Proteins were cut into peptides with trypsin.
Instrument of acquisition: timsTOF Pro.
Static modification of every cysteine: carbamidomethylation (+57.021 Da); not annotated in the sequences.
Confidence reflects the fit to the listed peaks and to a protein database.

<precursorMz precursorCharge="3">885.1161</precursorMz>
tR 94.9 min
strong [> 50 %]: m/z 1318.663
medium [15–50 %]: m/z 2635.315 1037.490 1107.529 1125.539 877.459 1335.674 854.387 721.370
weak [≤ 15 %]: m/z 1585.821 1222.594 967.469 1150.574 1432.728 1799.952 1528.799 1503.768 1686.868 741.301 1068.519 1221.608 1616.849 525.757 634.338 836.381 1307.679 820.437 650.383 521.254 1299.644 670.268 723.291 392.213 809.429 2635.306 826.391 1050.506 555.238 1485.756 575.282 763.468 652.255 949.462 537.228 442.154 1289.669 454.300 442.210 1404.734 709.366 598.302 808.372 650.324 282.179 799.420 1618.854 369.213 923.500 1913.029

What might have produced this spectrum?
GPDGDIDAILTGPLPALCGVSLESTGK [very strong]

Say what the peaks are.
int. LPA: 282.179
int. LTGP: 369.213
y4: 392.213
b5: 442.154
int. PALC: 442.210
y5: 521.254
b6-H2O: 537.228
b6: 555.238
int. PALCGV: 598.302
y6: 634.338
b7-H2O: 652.255
b7: 670.268
y7: 721.370
b8-H2O: 723.291
b8: 741.301
y8: 820.437
a9: 826.391
b9-H2O: 836.381
b9: 854.387
y9: 877.459
b10-H2O: 949.462
b10: 967.469
y10: 1037.490
b11-H2O: 1050.506
b11: 1068.519
b12-H2O: 1107.529
b12: 1125.539
y11: 1150.574
y12: 1221.608
b13: 1222.594
a14: 1307.679
y13: 1318.663
b14: 1335.674
a15: 1404.734
b15: 1432.728
b16-H2O: 1485.756
b16: 1503.768
y15: 1528.799
y16: 1585.821
b17: 1616.849
y17: 1686.868
y18: 1799.952
y19: 1913.029

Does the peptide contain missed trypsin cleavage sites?
None were missed.